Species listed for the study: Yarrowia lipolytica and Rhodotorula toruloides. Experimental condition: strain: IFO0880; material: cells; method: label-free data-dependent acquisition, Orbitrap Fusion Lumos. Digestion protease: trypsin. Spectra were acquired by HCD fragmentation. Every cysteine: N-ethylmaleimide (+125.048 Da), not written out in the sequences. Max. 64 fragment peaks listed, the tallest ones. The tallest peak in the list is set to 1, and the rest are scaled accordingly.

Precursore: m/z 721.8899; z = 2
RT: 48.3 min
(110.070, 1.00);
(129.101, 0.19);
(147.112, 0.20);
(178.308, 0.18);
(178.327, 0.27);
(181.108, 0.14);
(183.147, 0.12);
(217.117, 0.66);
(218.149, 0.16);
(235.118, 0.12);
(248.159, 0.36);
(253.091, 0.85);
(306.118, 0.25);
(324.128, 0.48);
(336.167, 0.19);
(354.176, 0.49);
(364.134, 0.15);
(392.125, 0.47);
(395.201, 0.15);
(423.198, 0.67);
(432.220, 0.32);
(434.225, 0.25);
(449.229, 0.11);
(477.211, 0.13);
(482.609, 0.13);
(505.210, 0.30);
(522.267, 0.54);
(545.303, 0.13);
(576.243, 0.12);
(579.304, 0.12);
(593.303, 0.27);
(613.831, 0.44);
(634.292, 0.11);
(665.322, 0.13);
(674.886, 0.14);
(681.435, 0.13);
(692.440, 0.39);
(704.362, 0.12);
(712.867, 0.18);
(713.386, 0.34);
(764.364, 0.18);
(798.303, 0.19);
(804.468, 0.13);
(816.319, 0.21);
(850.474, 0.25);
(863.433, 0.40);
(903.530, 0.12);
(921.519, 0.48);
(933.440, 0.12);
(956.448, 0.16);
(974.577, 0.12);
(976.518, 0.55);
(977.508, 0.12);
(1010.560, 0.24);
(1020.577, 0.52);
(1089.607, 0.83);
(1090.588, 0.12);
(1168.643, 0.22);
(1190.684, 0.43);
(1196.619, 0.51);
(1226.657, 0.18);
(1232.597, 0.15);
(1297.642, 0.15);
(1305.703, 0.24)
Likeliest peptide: HDAVVAGNVLIHPT
Match probability: 0.50
Other contenders: HDAVVAGNVIIHPT, probability 0.50
The I/L forms fit the peaks equally well.
Fragment assignments for the leading candidate:
  110.070 imm(H)
  217.117 y2
  235.118 internal HP
  253.091 b2
  306.118 b3-H2O
  324.128 b3
  336.167 y3-H2O
  354.176 y3
  395.201 a4
  423.198 b4
  432.220 b9++
  522.267 b5
  545.303 b11++
  593.303 b6
  613.831 b12++
  764.364 b8
  850.474 y8
  863.433 b9
  921.519 y9
  976.518 b10
  1020.577 y10
  1089.607 b11
  1190.684 y12
  1226.657 b12
  1305.703 y13